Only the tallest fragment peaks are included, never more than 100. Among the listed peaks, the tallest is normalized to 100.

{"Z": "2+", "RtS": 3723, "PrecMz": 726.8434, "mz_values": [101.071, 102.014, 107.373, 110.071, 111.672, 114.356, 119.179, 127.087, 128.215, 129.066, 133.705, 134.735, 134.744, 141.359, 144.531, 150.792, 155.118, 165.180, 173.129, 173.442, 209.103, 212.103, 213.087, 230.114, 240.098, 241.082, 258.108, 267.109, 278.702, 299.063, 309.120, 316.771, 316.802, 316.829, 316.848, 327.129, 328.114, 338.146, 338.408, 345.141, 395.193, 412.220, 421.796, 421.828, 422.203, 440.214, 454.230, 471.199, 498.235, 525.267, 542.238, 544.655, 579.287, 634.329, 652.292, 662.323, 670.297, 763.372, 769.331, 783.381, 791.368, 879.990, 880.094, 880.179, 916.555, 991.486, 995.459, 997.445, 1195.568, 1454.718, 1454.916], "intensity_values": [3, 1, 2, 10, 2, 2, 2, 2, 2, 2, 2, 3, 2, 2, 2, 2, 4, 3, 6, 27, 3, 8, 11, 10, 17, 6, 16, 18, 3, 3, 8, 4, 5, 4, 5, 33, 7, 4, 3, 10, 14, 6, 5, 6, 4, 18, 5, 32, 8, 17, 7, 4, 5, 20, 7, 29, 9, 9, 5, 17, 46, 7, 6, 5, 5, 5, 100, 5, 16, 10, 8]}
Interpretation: QESIPDIQAHEW (confidence 99%)
Monoisotopic mass: 1451.6681 Da
Error: +2.8 ppm
Source protein: Glutamate--cysteine ligase regulatory subunit (GCLM, P48507)
Location: 231-242
Protein's organism: Homo sapiens
Measured neutral mass: 1451.672 Da
Annotated peaks:
mz,ion
471.199,y3
542.238,y4
995.459,y8
498.235,y8++
1195.568,y10
258.108,b2
345.141,b3
670.297,b6
783.381,b7
240.098,b2-H2O
241.082,b2-NH3
327.129,b3-H2O
328.114,b3-NH3
440.214,b4-H2O
652.292,b6-H2O
101.071,a1
230.114,a2
209.103,internal AH
213.087,internal PD
267.109,internal HE
338.146,internal AHE
454.230,internal PDIQ
525.267,internal PDIQA
662.323,internal PDIQAH
110.071,H immonium

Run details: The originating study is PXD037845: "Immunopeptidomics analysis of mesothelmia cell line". In terms of species, the sample is from Homo sapiens. No protease digestion was performed before the peptides were measured. Recorded on Orbitrap Fusion.